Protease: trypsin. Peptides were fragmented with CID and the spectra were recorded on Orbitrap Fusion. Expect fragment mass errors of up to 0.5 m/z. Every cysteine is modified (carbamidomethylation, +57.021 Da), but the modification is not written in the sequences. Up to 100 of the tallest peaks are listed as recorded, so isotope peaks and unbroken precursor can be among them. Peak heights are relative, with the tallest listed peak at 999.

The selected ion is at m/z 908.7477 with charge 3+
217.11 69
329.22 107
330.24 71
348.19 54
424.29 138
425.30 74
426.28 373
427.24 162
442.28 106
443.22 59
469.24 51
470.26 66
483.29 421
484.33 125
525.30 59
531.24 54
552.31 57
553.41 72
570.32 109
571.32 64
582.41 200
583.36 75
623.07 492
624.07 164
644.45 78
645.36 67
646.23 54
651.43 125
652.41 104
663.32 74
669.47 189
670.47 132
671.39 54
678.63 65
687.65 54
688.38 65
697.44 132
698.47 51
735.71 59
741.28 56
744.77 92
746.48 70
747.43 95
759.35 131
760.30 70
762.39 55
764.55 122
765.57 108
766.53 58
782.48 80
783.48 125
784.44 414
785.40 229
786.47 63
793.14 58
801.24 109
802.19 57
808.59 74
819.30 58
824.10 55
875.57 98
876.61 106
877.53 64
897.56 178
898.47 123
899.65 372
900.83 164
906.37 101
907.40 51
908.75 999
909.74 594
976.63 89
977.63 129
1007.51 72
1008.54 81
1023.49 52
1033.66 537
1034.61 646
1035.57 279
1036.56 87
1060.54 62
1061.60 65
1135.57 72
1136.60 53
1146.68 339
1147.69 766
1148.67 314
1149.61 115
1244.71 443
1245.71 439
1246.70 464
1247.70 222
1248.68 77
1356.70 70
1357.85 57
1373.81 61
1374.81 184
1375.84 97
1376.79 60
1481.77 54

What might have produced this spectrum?
ASGEDALDFTQESEPSYISDVGPPGR
Confidence: 99%

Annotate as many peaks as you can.
y3 (329.22) | y4 (426.28) | b5-H2O (442.28) | y5 (483.29) | y5 iso1 (484.33) | b6 (531.24) | y6 (582.41) | y6 iso1 (583.36) | y12(2+) (623.07) | b7 (644.45) | y13(2+) (687.65) | y7 (697.44) | y7 iso1 (698.47) | b8 (759.35) | b8 iso1 (760.30) | y8 (784.44) | y8 iso1 (785.40) | b16-H2O(2+) (824.10) | y9 (897.56) | y9 iso1 (898.47) | b9 (906.37) | b9 iso1 (907.40) | b10 (1007.51) | y10 (1060.54) | b11 (1135.57) | b11 iso1 (1136.60) | y11 (1147.69) | y11 iso1 (1148.67) | y12 (1244.71) | y13-NH3 (1356.70) | y13-NH3 iso1 (1357.85) | y13 (1373.81)

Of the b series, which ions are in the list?
b6, b7, b8, b9, b10 and b11.

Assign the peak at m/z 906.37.
m/z 906.37 is labelled b9, which refers to the first 9 residues (ASGEDALDF), charge 1+.